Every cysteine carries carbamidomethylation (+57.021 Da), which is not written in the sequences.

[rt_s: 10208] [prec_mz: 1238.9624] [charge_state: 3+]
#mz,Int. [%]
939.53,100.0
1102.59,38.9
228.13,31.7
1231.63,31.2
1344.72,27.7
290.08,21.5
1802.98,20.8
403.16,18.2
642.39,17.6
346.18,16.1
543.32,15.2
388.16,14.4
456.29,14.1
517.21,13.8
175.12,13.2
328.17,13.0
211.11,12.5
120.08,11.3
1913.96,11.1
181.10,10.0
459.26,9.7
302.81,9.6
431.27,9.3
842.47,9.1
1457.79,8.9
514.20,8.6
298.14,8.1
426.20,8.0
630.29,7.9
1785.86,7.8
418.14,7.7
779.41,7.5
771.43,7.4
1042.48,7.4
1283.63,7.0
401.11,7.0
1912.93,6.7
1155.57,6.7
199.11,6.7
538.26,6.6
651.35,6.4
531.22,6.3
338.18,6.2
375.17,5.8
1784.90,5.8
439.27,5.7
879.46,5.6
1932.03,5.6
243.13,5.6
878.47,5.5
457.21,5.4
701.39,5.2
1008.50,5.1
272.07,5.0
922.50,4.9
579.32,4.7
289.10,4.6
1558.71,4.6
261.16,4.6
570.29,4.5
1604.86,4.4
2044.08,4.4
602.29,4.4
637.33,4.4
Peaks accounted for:
y1 175.12
y4 456.29
y5 543.32
y6 642.39
y7 771.43
y8 842.47
y9 939.53
y10 1102.59
y11 1231.63
y12 1344.72
y13 1457.79
y14 1604.86
y16 1802.98
b2 228.13
b3 388.16
b4 517.21
b5 630.29
y4-NH3 439.27
y9-NH3 922.50
b2-NH3 211.11
a5 602.29
int PT-H2O 181.10
int PT 199.11
int EI 243.13
int IF 261.16
int CE-H2O 272.07
int QC 289.10
int CE 290.08
int PAE 298.14
int PTF-H2O 328.17
int SHL 338.18
int PTF 346.18
int CEI 403.16
int QCE 418.14
int PTFI 459.26
int QCEI 531.22
int PTFIIE 701.39
immonium F 120.08
Candidates:
1. VQCEIFEEVAESHLIQPTFIIEYPAEVSPLAR	0.99
PTMs: only the fixed ones; Chemical formula: C169H260N40O52S; Calculated monoisotopic mass: 3713.8651 Da; Explained intensity: 77%; From protein: Lysine--tRNA ligase (lysS, B4F0M6); Precursor neutral mass: 3713.865 Da; Order taken from the database: V1-Q2, F6-Q16, P17-T18, P29-A31

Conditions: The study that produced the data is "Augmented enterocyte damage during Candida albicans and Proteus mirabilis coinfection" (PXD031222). Species listed for the study: Candida albicans and Proteus mirabilis HI4320. Sample conditions: strain: HI4320; medium: KBM cell culture medium; treatment: none (unconditioned medium); time: 5 h. The sample was digested using trypsin. The mass spectrometer was Q Exactive HF.